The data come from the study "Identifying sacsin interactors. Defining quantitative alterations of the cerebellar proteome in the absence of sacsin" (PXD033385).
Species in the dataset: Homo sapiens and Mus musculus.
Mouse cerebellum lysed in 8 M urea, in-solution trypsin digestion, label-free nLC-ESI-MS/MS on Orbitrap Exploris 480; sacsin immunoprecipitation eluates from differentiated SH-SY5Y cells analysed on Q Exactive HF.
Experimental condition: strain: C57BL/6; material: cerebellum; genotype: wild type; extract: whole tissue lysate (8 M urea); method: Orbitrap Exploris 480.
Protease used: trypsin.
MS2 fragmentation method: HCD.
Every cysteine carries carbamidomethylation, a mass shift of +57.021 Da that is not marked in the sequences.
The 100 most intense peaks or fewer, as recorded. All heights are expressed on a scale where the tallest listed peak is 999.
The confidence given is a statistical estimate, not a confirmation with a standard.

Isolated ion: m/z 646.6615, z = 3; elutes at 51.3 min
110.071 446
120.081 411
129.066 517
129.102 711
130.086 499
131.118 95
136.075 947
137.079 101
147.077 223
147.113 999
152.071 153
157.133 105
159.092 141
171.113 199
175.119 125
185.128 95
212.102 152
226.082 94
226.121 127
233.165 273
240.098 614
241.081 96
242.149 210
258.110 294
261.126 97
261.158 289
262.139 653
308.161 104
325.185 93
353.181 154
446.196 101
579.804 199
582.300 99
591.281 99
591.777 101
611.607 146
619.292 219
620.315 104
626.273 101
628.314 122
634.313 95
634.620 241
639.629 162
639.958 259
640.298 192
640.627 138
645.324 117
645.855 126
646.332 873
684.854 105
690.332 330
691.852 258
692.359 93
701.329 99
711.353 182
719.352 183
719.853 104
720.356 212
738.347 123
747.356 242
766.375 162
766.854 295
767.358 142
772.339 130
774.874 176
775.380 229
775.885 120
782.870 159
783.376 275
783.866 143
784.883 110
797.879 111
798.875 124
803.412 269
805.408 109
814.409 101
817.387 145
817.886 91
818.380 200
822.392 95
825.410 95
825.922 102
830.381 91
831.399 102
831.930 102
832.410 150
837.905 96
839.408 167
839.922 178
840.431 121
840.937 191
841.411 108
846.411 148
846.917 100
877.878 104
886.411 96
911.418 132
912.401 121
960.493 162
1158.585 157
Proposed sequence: LFLAGYDPTPTMRDVNK (90%)
Modifications: none; Formula: C87H136N22O26S; Intensity explained: 31%; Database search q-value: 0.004
Marked peaks:
120.081	Imm-F
129.102	y1-18
130.086	y1-17
136.075	Imm-Y
137.079	Imm-Y iso1
147.113	y1
233.165	a2
242.149	int. LAG
261.158	b2
579.804	y10^2
628.314	y11-18^2
738.347	y13-18^2
747.356	y13^2
782.870	y14^2
783.376	y14^2 iso1
839.408	b15^2
846.411	y7-17
960.493	y8
1158.585	y10